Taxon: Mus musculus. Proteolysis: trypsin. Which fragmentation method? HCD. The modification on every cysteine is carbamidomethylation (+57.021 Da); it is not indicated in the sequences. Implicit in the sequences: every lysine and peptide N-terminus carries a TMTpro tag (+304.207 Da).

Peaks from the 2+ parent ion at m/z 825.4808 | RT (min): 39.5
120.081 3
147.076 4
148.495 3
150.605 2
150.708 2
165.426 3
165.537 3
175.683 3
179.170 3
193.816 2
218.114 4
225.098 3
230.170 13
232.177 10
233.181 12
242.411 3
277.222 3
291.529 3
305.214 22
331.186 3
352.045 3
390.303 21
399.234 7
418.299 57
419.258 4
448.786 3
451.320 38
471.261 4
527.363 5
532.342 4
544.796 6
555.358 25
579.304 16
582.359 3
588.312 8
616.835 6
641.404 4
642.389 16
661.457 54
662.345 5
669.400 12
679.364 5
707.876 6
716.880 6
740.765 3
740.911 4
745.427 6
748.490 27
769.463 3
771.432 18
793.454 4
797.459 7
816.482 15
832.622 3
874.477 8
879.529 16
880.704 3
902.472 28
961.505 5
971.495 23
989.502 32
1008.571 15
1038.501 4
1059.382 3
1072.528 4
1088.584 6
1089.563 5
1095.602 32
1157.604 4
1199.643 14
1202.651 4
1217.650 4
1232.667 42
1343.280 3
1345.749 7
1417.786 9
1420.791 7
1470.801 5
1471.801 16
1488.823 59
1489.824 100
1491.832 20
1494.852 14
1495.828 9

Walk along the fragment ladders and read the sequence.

Precursor record: m/z 825.4808 | charge 2+ | neutral mass 1648.947 Da.

The y ions, taken from the C-terminus, build up from water plus a proton (19.018):
y1 451.320: +432.302 = K(+304.21)
y3 661.457: +210.137 = perhaps L/I + P (order unknown)
y4 748.490: +87.033 = S
y5 879.529: +131.039 = M
y6 1008.571: +129.042 = E
y7 1095.602: +87.031 = S
y8 1232.667: +137.065 = H
MH+ exceeds the last y ion by 417.29, corresponding to L/I with the terminal +304.21

b fragments, read from the N-terminus, starting with one proton (1.007):
b1 418.299: +417.292 = L/I with the terminal +304.21
b2 555.358: +137.059 = H
b3 642.389: +87.031 = S
b4 771.432: +129.043 = E
b5 902.472: +131.040 = M
b6 989.502: +87.030 = S
b8 1199.643: +210.141 = perhaps L/I + P (order unknown)
Delta (MH+ - H2O - last b): 432.30 = K(+304.21)

Together the steps give LHSEMS[gap 210.141]K, with each open stretch written as its mass. Mass does not tell L from I, so L stands for either.

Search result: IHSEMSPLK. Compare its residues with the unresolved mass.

The gap of 210.141 is PL, calculated 210.137.
Its calculated mass is 1648.947 Da, and the precursor gives 1648.947.

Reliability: 0.99
Interpreted peaks: 225.10 HS internal, 305.21 tag ion, 390.30 a_1, 418.30 b_1, 451.32 y_1, 527.36 a_2, 555.36 b_2, 616.84 y_8^2, 642.39 b_3, 661.46 y_3, 748.49 y_4, 771.43 b_4, 816.48 precursor-H2O^2, 874.48 a_5, 879.53 y_5, 902.47 b_5, 961.51 a_6, 971.50 b_6-H2O, 989.50 b_6, 1008.57 y_6, 1095.60 y_7, 1199.64 b_8, 1232.67 y_8